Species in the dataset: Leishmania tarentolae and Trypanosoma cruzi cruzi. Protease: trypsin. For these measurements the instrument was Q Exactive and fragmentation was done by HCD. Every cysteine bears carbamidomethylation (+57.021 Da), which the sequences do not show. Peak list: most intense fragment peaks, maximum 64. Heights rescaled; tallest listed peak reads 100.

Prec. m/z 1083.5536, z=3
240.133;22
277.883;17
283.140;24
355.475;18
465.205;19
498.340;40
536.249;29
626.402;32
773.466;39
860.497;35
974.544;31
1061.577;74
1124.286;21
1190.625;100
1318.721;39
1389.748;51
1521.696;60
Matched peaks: 498.340 = y4, 626.402 = y6 +GA, 773.466 = y7 +F, 860.497 = y8 +S, 974.544 = y9 +N, 1061.577 = y10 +S, 1190.625 = y11 +E, 1318.721 = y12 +K, 1389.748 = y13 +A, 1521.696 = b15, 465.205 = b5-H2O, 536.249 = b6-H2O, 240.133 = int(APA), 283.140 = int(PAN)
First choice: EAPANAQQQPSRGGEPAAVAKESNSFGAPLLR
How sure: very likely, 90%
Mods: none; Formula: C138H222N44O47; Monoisotopic mass: 3247.6334 Da; Share of listed intensity explained: 91%; Backbone bonds with an ion: 10 of 31; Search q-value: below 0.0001; Source protein: G domain-containing protein (LtaPh_3009700, A0A640KLT9); Residues: 87-118; Species: Leishmania tarentolae; Precursor neutral mass: 3247.639 Da